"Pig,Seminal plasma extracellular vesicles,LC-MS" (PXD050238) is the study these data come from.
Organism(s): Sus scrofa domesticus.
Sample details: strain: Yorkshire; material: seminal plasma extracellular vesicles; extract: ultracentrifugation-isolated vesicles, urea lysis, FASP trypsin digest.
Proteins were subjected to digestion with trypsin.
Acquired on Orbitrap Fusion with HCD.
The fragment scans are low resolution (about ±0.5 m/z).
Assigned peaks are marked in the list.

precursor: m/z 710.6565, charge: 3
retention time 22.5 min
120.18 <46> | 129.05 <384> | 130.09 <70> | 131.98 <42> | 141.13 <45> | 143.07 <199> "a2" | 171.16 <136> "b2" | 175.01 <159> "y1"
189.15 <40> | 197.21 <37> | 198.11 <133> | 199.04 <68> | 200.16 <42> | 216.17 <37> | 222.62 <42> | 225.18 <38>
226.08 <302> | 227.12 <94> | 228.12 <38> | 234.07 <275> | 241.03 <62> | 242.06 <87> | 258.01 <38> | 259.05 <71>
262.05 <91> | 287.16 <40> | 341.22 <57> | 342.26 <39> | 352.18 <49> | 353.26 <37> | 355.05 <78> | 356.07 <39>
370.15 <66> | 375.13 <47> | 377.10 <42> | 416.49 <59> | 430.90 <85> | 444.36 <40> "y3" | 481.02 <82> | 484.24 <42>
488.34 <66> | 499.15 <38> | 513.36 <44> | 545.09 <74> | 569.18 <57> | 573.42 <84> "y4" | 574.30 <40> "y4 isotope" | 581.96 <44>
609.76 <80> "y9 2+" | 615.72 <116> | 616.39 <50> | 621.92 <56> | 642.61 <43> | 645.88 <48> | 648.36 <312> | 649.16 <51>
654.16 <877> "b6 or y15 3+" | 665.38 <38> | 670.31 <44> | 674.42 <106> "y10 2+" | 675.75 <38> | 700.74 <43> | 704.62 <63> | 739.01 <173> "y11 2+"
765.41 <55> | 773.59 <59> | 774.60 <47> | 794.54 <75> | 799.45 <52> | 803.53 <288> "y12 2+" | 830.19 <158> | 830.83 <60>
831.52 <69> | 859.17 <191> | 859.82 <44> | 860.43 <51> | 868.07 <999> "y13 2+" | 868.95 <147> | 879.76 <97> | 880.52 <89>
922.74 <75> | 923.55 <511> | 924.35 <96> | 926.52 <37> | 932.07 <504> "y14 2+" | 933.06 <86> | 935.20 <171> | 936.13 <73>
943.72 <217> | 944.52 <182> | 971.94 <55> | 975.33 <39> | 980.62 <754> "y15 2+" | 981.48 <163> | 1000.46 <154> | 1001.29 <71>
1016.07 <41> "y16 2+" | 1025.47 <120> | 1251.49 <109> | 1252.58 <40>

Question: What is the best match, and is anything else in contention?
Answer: VAPQEEEEEEEEEERLR (confidence 99%)

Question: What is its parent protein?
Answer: SSD domain-containing protein (A0A8D1Z0U4), residues 24 to 40 (not unique: other genes encoding it, 2).

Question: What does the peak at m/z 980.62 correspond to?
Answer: The identity of the m/z 980.62 peak is y15 2+: the last 15 residues (PQEEEEEEEEEERLR), charge 2+.

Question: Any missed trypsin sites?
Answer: The sequence shows 1: after R15.

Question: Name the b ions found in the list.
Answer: b2.